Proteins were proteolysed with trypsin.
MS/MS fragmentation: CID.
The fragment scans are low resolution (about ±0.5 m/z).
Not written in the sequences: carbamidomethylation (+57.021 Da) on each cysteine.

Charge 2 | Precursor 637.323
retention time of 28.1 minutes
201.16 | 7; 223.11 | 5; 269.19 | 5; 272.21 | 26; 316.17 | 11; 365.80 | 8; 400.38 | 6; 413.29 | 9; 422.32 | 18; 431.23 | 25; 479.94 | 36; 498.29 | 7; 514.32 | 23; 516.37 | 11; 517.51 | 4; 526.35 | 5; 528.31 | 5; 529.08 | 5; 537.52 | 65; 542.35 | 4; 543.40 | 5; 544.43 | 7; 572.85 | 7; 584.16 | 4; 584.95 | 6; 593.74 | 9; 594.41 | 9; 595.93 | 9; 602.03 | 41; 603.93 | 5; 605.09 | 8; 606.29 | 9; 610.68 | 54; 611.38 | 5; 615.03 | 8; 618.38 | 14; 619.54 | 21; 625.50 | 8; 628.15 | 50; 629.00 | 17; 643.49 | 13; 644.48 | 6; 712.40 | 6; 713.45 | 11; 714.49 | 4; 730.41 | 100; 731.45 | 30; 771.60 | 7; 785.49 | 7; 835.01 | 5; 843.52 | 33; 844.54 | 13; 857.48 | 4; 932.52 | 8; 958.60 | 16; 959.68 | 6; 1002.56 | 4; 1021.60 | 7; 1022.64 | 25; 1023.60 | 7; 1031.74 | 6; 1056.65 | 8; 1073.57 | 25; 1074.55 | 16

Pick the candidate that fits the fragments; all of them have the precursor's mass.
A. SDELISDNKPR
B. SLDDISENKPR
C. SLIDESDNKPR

The answer is B, SLDDISENKPR. The counts of b and y ions that match are 6 for A, 18 for B and 9 for C.

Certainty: 0.99
Ion assignments:
201.16	b2
272.21	y2
316.17	b3
365.80	y6++
400.38	y3
413.29	b4-H2O or y7-H2O++
422.32	y7++
431.23	b4
479.94	y8++
514.32	y4
526.35	b5-H2O
537.52	y9++
544.43	b5
628.15	prec-H2O++
643.49	y5
644.48	y5 13C
712.40	y6-H2O
713.45	y6-NH3
714.49	y6-NH3 13C
730.41	y6
731.45	y6 13C
843.52	y7
844.54	y7 13C
857.48	b8-NH3
958.60	y8
959.68	y8 13C
1002.56	b9
1073.57	y9
1074.55	y9 13C